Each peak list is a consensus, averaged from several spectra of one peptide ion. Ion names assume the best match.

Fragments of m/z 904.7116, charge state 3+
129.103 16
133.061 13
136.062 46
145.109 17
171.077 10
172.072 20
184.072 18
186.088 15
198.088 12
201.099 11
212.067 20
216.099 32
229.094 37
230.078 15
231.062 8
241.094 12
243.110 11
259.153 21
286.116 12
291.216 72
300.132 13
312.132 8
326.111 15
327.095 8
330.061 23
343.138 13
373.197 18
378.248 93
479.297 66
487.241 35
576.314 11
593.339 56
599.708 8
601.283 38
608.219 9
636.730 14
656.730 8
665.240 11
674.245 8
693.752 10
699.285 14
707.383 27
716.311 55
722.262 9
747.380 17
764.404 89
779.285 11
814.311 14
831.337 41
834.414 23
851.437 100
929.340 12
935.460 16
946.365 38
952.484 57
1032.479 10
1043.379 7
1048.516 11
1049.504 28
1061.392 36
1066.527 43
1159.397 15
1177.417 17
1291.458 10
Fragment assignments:
291.22	y1 +K[iTRAQ4plex]
378.25	y2 +S
479.30	y3 +T
593.34	y4 +N
707.38	y5 +N
764.40	y6 +G
851.44	y7 +S
952.48	y8 +T
1066.53	y9 +N
259.15	b1 +[iTRAQ4plex]-N
373.20	b2 +N
487.24	b3 +N
601.28	b4 +N
716.31	b5 +D
831.34	b6 +D
946.37	b7 +D
1061.39	b8 +D
576.31	y4-NH3
747.38	y6-NH3
834.41	y7-NH3
935.46	y8-NH3
1048.52	y9-H2O
1049.50	y9-NH3
699.29	b5-NH3
814.31	b6-NH3
929.34	b7-NH3
1043.38	b8-H2O
1159.40	b9-NH3
172.07	int(GN)
186.09	int(AN)
198.09	int(NT-H2O)
201.10	int(NN-CO)
216.10	int(NT)
229.09	int(NN)
230.08	int(ND)
231.06	int(DD)
243.11	int(GAN)
286.12	int(GNN)
300.13	int(GGAN)
343.14	int(NNN)
145.11	intact tag
Sequence: [iTRAQ4plex]-NNNNDDDDDGGGGGGGANTSGNNTSK[iTRAQ4plex]
Reliability: 0.99
Mods: an iTRAQ 4-plex tag on the N-terminus and an iTRAQ 4-plex tag on K26
Elemental formula: C95[13C]6H158N36[15N]2O50
Theoretical neutral mass: 2711.1131 Da
Intensity explained: 80%

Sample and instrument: Organism of origin: Plasmodium falciparum. How were the ions fragmented? By HCD.